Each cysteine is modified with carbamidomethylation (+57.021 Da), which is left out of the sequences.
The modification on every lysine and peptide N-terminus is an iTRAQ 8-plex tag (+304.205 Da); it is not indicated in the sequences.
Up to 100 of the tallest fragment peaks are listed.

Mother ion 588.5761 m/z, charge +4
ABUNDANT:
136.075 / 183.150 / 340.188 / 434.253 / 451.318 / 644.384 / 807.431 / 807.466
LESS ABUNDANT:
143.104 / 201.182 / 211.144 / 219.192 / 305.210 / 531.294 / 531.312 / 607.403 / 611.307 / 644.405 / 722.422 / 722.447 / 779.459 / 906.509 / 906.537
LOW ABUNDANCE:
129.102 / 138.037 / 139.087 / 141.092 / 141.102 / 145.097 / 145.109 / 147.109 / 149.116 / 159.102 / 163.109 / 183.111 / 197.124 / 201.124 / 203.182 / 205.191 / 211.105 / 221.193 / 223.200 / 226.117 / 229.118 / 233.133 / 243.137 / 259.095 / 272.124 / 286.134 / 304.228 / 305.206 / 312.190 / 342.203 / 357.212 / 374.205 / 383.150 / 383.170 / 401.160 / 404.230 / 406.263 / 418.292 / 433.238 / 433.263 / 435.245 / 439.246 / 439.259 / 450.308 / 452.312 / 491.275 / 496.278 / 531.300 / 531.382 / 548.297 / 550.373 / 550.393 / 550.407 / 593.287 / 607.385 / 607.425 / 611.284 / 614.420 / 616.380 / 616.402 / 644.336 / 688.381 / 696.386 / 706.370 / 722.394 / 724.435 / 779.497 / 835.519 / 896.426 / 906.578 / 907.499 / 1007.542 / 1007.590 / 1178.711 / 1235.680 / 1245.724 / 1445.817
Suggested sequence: EPIYVPIEVGDIN[+0.9840]GVK (prob. 0.99)
Mods: deamidation on N13
Chemical formula: C94[13C]14H175N23[15N]2O32
Mass error: -20.9 ppm
Bonds covered: 13 of 15
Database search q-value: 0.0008
Order not shown by the fragments: P6-I7, G10-D11
Assigned peaks:
* 451.318 = y1
* 550.393 = y2
* 607.403 = y3
* 722.447 = y4
* 835.519 = y5
* 1007.590 = y7
* 1235.680 = y9
* 1445.817 = y11
* 434.253 = b1
* 531.312 = b2
* 644.384 = b3
* 807.466 = b4
* 906.537 = b5
* 1245.724 = b8
* 406.263 = a1
* 616.402 = a3
* 779.459 = a4
* 272.124 = VGD internal
* 340.188 = PIE internal
* 342.203 = IEV internal
* 374.205 = PIY internal
* 439.259 = VPIE internal
* 496.278 = PIEVG internal
* 611.307 = PIEVGD internal
* 136.075 = imm Y
* 305.210 = intact tag

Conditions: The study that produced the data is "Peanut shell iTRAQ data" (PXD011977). Material from Arachis hypogaea was analysed. Conditions of this sample: run type: fraction series; material: shell; extract: high-pH reversed-phase peptide fraction; itraq channels: mixed treatment conditions. The enzyme used for digestion was trypsin. Instrument | TripleTOF 5600.